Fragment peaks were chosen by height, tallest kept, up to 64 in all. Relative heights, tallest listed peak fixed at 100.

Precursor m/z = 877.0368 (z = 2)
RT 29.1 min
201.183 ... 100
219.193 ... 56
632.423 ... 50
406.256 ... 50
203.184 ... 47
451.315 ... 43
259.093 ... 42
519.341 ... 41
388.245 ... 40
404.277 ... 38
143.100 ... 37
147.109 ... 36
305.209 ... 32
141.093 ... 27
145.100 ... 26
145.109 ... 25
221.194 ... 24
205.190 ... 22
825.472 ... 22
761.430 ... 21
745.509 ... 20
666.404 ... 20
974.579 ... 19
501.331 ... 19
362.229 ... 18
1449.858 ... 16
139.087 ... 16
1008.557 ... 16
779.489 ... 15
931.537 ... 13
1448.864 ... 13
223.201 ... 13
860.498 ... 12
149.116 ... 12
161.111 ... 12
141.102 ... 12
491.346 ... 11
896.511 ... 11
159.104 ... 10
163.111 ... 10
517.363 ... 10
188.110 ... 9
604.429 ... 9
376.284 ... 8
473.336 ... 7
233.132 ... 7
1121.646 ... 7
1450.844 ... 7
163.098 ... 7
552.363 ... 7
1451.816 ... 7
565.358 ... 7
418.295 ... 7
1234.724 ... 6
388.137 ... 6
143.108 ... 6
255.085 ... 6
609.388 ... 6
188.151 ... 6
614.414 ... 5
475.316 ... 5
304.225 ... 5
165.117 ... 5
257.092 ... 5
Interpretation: (itraq8)-TILLGGDIGGTK(itraq8) (high)
Modified residues: an iTRAQ 8-plex tag on the N-terminus and an iTRAQ 8-plex tag on K12
Share of listed intensity explained: 31%
From protein: Glucokinase (glk, B0JIP0)
Residues: 2-13
Measured neutral mass: 1752.059 Da
Stretches of unproven order: G5-D7
Peak identities: 451.315: y1 +K(itraq8), 552.363: y2 +T, 609.388: y3 +G, 666.404: y4 +G, 779.489: y5 +I, 1008.557: y8 +GGD, 1121.646: y9 +L, 1234.724: y10 +L, 406.256: b1 +(itraq8)-T, 519.341: b2 +I, 632.423: b3 +L, 745.509: b4 +L, 974.579: b7 +GGD, 501.331: b2-H2O, 614.414: b3-H2O, 491.346: a2, 604.429: a3, 305.209: tag ion

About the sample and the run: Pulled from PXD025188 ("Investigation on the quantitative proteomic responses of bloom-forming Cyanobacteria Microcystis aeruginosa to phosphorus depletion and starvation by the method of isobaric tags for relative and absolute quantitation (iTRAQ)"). The specimen is from Microcystis aeruginosa. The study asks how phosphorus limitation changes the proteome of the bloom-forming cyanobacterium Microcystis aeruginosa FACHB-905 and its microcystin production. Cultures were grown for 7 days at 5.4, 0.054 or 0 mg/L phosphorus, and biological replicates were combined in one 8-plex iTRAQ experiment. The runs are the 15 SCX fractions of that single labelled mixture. Sample details: strain: FACHB-905; material: cells; medium: BG-11 with varied phosphorus; time: 7 days; mixed conditions: phosphorus 5.4 mg/L (2 replicates), 0.054 mg/L (3 replicates), 0 mg/L (3 replicates); fraction: SCX fraction 5. Protein cleavage by trypsin. Mass spectrometer: Q Exactive HF. Fragmentation method: HCD.